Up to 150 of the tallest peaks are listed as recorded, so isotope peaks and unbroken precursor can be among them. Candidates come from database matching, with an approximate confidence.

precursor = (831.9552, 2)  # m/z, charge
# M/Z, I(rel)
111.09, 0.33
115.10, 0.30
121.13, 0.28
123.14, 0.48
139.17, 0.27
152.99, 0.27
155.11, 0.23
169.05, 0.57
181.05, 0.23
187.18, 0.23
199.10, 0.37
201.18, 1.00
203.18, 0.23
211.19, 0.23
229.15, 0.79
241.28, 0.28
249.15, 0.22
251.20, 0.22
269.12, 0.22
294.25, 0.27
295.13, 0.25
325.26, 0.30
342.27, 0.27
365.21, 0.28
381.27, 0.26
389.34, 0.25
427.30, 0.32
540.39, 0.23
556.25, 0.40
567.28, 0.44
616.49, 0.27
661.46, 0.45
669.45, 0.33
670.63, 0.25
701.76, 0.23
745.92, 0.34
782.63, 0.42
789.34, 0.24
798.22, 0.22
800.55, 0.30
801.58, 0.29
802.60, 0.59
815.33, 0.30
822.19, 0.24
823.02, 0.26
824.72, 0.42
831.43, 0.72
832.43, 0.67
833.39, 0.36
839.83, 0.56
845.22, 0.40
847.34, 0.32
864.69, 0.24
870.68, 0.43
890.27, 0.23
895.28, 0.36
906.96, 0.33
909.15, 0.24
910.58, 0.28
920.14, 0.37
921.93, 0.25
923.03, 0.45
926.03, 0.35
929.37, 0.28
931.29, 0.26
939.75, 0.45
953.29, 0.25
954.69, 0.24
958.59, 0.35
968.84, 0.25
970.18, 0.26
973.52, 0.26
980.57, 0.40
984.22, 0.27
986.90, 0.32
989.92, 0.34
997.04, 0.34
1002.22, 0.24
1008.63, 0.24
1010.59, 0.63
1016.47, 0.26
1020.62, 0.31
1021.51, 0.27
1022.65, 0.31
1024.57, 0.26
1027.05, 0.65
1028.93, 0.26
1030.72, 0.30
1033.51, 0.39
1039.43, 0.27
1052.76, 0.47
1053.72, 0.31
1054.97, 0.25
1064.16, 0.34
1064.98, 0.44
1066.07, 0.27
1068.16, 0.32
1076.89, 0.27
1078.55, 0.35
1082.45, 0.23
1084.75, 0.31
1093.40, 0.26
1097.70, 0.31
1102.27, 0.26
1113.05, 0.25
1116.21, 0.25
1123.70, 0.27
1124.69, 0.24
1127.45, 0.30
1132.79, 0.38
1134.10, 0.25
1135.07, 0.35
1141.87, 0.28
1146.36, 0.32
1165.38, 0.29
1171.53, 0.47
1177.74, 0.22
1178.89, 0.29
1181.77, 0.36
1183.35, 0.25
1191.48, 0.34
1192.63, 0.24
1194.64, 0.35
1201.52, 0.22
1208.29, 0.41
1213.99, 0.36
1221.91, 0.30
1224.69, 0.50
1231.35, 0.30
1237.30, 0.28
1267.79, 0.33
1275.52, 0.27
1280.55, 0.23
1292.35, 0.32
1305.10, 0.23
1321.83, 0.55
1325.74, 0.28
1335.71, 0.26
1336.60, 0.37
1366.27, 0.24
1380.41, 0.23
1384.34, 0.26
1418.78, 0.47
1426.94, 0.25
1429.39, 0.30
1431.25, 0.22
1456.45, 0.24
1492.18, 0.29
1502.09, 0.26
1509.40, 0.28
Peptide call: DLLPTIDLIYDMIK, probability 90%
Molecular formula: C77H127N15O23S | Theoretical neutral mass: 1661.8950 Da | Share of listed intensity explained: 12% | Bond coverage: 6 of 13 | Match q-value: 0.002 | Protein: Adenylosuccinate synthetase (purA, P57629) | Location: 190-203 | Observed mass: 1661.896 Da
Fragment assignments: 201.18 a2, 211.19 b2-H2O, 229.15 b2, 342.27 b3, 540.39 b5, 661.46 y11^2, 669.45 y5, 823.02 p-H2O^2, 1010.59 y8, 1123.70 y9, 1124.69 y9+i, 1224.69 y10, 1321.83 y11

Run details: Taxon: Buchnera aphidicola str. APS (Acyrthosiphon pisum). The protein sample was treated with trypsin for digestion. These spectra were measured on Orbitrap Fusion. Fragment masses are of low resolution, good to about 0.5 m/z.